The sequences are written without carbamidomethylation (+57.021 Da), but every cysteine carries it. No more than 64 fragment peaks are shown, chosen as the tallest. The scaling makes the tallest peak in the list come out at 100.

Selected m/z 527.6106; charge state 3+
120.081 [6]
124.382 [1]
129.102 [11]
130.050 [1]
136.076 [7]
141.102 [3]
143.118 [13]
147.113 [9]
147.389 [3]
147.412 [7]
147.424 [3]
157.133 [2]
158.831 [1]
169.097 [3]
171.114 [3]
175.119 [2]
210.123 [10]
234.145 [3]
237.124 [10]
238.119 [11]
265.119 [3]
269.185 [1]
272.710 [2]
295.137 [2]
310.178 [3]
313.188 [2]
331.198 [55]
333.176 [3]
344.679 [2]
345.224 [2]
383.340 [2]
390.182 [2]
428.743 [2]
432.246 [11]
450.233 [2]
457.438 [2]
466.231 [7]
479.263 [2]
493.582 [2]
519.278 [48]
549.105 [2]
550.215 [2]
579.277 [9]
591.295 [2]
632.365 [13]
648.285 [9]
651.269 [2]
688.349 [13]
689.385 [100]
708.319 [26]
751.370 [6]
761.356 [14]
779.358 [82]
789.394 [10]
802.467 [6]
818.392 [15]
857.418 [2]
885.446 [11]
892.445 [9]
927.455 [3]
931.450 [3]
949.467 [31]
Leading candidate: KTGYEEALGISTPSK
ID confidence: confident
Modifications: none
Theoretical neutral mass: 1579.8094 Da
Precursor error: +0.4 ppm
Bond coverage: 11 of 14
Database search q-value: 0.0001
Residues whose order the peaks leave open: K1-Y4
Assignments: 147.11 [y1 +K] | 234.15 [y2 +S] | 331.20 [y3 +P] | 432.25 [y4 +T] | 519.28 [y5 +S] | 632.37 [y6 +I] | 689.39 [y7 +G] | 802.47 [y8 +L] | 450.23 [b4] | 579.28 [b5 +E] | 708.32 [b6 +E] | 779.36 [b7 +A] | 390.18 [b7^2+] | 892.45 [b8 +L] | 949.47 [b9 +G] | 129.10 [y1-H2O] | 313.19 [y3-H2O] | 428.74 [y9-NH3^2+] | 761.36 [b7-H2O] | 931.45 [b9-H2O] | 466.23 [b9-H2O^2+] | 143.12 [int(LG-CO)] | 171.11 [int(LG)] | 136.08 [imm Y]

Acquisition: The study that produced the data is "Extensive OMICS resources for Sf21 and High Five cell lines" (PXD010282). The study covers Spodoptera frugiperda and Trichoplusia ni. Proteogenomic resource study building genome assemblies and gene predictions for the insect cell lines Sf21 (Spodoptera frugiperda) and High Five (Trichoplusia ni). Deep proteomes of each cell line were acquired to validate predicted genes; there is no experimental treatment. Digested with trypsin. Note that fragments of known charge are reported as if singly charged.